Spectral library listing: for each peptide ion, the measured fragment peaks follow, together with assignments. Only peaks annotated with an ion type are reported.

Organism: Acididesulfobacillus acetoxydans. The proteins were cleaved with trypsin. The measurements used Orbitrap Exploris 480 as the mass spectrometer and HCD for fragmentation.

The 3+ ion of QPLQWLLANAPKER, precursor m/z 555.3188
159.093 : 420 [imm. W]
175.121 : 310 [y1]
449.762 : 613 [y8(2+)]
506.303 : 999 [y9(2+)]
529.311 : 863 [y4]
549.313 : 761 [p-H2O(3+)]
599.345 : 392 [y10(2+)]
635.330 : 264 [b5-H2O]
714.396 : 790 [y6]
748.418 : 263 [b6-H2O]
785.431 : 943 [y7]
861.494 : 246 [b7-H2O]
898.515 : 613 [y8]
Assignment confidence: 0.99

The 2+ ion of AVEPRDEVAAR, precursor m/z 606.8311
143.118 : 130 [a2]
158.093 : 42 [y1-NH3]
171.113 : 143 [b2]
175.120 : 220 [y1]
416.266 : 47 [y4]
457.249 : 999 [y8(2+)]
545.307 : 82 [y5]
660.337 : 46 [y6]
668.339 : 71 [b6]
797.384 : 61 [b7]
896.462 : 218 [b8]
967.490 : 80 [b9]
1010.531 : 65 [a10]
1025.515 : 90 [y9-NH3]
1038.527 : 145 [b10]
Assignment confidence: 0.90